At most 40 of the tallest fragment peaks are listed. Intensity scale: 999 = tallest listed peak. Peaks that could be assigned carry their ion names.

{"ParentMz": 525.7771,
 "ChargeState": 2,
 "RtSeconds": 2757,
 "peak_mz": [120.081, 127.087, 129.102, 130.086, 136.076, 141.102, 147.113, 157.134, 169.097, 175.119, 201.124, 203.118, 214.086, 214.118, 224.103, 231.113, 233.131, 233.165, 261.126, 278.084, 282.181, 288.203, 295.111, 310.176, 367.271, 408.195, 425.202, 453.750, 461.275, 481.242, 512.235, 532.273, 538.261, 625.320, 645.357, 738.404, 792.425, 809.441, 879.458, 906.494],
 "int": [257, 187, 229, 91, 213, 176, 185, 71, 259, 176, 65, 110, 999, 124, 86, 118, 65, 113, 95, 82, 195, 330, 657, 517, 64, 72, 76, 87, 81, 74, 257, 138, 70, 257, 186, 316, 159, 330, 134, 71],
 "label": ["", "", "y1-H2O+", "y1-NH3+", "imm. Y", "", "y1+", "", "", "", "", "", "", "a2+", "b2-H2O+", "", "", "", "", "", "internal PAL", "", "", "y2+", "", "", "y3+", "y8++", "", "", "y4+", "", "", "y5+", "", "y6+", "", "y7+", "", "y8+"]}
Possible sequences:
* [Carbamyl]-TPALISDYK - firm
PTMs: carbamylation on the N-terminus
Elemental formula: C47H75N11O16
Precursor error: +0.3 ppm
Neutral mass: 1049.540 Da
Order not shown by the fragments: none

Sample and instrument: The sample analysed here came from Homo sapiens. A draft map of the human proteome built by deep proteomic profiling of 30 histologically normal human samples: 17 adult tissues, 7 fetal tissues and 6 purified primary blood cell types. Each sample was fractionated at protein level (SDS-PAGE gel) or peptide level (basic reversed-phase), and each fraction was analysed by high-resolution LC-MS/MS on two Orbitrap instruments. Enzyme used for proteolysis: trypsin. Fragmentation by HCD.